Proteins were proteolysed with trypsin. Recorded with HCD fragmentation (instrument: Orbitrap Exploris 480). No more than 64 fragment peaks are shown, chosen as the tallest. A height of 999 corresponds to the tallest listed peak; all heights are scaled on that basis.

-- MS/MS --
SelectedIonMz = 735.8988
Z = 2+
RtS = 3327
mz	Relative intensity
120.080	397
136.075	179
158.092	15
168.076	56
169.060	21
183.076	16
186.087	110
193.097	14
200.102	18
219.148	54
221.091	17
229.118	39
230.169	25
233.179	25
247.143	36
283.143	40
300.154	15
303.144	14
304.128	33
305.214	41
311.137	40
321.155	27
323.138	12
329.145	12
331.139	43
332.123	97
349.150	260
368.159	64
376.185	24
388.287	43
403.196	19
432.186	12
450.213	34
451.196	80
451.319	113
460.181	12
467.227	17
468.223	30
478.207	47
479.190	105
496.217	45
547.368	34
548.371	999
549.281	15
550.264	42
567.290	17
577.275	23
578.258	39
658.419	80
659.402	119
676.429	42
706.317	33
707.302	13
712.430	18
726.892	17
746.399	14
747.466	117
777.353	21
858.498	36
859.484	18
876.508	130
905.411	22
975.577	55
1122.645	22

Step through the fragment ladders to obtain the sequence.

The precursor ion (m/z 735.8988, charge 2+) has a neutral mass of 1469.783 Da.

y fragments, read from the C-terminus, starting with one water and one proton (19.018):
y1 451.319: +432.301 = K(+304.21)
y2 548.371: +97.052 = P
y3 676.429: +128.058 = Q
y4 747.466: +71.037 = A
y5 876.508: +129.042 = E
y6 975.577: +99.069 = V
y7 1122.645: +147.068 = F
Mass difference, last y ion to MH+: 348.15 = residues left unassigned

b ladder, read from the N-terminal end, beginning with a proton (1.007):
b2 186.087: +185.080 = a gap (could be A + N, or G + Q, in either order)
b3 349.150: +163.063 = Y
b4 496.217: +147.067 = F

What the steps support is <gap 185.080>YFVEAQPK[+304.2071]; they leave the rest open.

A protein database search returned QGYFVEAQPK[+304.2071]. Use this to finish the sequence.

- QG: calculated 185.080, observed 185.080
Whole peptide: calculated 1469.784 Da, measured 1469.783.

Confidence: very strong, 99%
Peak identities:
y2 548.371
imm(F) 120.080
b3 349.150
imm(Y) 136.075
y5 876.508
y3-NH3 659.402
y4 747.466
y1 451.319
b2 186.087
b4-NH3 479.190
b3-NH3 332.123
y3-H2O 658.419
internal GYF 368.159
b2-H2O 168.076
y6 975.577
internal FV-CO 219.148
b4-H2O 478.207
b4 496.217
b3-H2O 331.139
y3 676.429
whole tag 305.214
internal YF 311.137
internal YF-CO 283.143
internal VE 229.118
b5-NH3 578.258
y5-H2O 858.498
internal FV 247.143
b6-H2O 706.317
a4 468.223
a3 321.155
internal FVE 376.185
b5-H2O 577.275
b8-H2O 905.411
y7 1122.645
b2-NH3 169.060
b7-H2O 777.353
y5-NH3 859.484
internal AQ 200.102
internal GY 221.091
internal GYFV 467.227
precursor-H2O++ 726.892
internal VEA 300.154
a2 158.092
internal GY-CO 193.097
b6-NH3 707.302
internal EAQ 329.145